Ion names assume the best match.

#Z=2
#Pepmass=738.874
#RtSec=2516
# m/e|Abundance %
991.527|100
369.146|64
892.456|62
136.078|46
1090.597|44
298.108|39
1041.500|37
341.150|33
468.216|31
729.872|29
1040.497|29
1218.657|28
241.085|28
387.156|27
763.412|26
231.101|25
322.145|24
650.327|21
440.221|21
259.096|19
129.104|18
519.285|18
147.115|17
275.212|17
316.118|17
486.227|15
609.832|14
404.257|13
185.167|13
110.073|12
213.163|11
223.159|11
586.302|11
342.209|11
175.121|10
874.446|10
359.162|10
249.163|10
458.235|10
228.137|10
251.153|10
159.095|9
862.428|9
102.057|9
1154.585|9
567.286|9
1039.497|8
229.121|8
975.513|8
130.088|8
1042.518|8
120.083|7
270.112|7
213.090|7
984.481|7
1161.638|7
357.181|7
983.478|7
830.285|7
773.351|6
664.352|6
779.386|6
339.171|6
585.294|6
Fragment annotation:
ion	m/z
y1 +K	147.12
y2 +K	275.21
y3 +E	404.26
y4 +D	519.29
y5 +M	650.33
y6 +L	763.41
y7 +E	892.46
y8 +V	991.53
y9 +V	1090.60
y10 +A	1161.64
y11 +G	1218.66
y11^2	609.83
b2 +EE	259.10
b3 +G	316.12
b4 +A	387.16
b5 +V	486.23
b6 +V	585.29
y1-H2O	129.10
y1-NH3	130.09
y7-H2O	874.45
b2-H2O	241.09
b3-H2O	298.11
b4-H2O	369.15
b5-H2O	468.22
b6-H2O	567.29
a1	102.06
a2	231.10
a4	359.16
a5	458.24
precursor-H2O^2	729.87
internal-GAV	228.14
internal-VE	229.12
internal-VEL	342.21
internal-EGAV	357.18
Sequence: EEGAVVELMDEKK, 0.99
Modifications: none | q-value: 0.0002 | Protein: Class I SAM-dependent rRNA methyltransferase (rlmI, A0A1D2K448) | Observed mass: 1475.733 Da | Order taken from the database: none

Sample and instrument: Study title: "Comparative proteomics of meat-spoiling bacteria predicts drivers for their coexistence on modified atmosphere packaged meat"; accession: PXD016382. Sample conditions: material: bacterial cells; medium: meat simulation medium; time: exponential growth phase. The peptides result from digestion with trypsin. Data were collected with HCD fragmentation on Q Exactive HF-X.